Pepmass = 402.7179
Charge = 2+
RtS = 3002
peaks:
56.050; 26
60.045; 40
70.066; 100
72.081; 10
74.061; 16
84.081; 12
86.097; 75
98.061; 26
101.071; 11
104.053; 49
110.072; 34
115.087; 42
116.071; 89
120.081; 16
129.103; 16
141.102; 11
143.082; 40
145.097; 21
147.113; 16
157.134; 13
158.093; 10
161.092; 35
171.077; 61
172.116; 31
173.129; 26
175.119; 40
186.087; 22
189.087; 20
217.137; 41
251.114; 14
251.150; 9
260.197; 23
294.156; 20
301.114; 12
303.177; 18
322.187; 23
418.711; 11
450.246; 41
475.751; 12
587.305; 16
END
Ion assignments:
147.113  y(1) +K
260.197  y(2) +L
129.103  y(1)-H2O
217.137  a(2)
84.081  imm K-NH3
86.097  imm L/I
104.053  imm M
Suggested sequence: MLNADLK - likely

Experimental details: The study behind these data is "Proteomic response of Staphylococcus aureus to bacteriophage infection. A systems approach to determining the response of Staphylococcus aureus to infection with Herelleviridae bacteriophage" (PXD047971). The material is from Staphylococcus aureus. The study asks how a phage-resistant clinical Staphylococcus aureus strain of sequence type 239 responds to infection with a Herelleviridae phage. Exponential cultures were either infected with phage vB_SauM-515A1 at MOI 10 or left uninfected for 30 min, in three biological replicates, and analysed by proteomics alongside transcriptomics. Protein digestion was performed with trypsin. Run on Q Exactive HF.